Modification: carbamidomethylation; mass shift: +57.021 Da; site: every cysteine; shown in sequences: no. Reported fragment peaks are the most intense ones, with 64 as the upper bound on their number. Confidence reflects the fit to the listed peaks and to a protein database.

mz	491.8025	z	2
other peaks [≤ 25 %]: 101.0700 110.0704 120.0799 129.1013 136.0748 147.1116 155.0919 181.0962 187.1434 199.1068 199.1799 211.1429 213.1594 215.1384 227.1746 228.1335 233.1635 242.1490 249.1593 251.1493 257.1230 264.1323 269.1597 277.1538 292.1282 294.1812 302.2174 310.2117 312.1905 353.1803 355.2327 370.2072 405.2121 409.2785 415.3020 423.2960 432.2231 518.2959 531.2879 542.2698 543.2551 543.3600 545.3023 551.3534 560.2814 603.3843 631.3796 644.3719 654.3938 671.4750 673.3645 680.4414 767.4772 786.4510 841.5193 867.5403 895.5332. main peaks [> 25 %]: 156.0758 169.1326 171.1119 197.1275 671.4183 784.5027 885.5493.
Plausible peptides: {"PTIQQLVR(+28.03)": "90%"}
Modifications: dimethylation on R8; Chemical formula: C44H79N13O12; Monoisotopic mass: 981.5971 Da; Mass error: -6.8 ppm; Explained intensity: 36%; Bonds covered: 6 of 7; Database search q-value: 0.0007; Protein: Small ribosomal subunit protein uS12 (rpsL, A5FMY5); Position in protein: 2-9; Taxon: Flavobacterium johnsoniae; Residues the ladder does not order: V7-R8
Explained peaks: imm Q at 101.0700 | a2 at 171.1119 | b2-18 at 181.0962 | b2 at 199.1068 | b3-18 at 294.1812 | y2 at 302.2174 | b3 at 312.1905 | internal-IQQ at 370.2072 | y3 at 415.3020 | y4 at 543.3600 | y5-17 at 654.3938 | y5 at 671.4183 | y6-17 at 767.4772 | y6 at 784.5027 | y7-18 at 867.5403 | y7 at 885.5493

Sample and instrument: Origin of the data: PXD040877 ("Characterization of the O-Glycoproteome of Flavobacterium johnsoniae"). The biological source of the sample is Flavobacterium johnsoniae UW101. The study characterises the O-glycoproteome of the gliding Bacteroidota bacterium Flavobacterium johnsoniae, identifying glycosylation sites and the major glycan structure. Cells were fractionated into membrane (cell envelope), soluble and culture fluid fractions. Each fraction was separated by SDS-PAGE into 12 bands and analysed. The peptides come from proteins digested with trypsin. The experiment used Orbitrap Fusion Lumos as its mass spectrometer.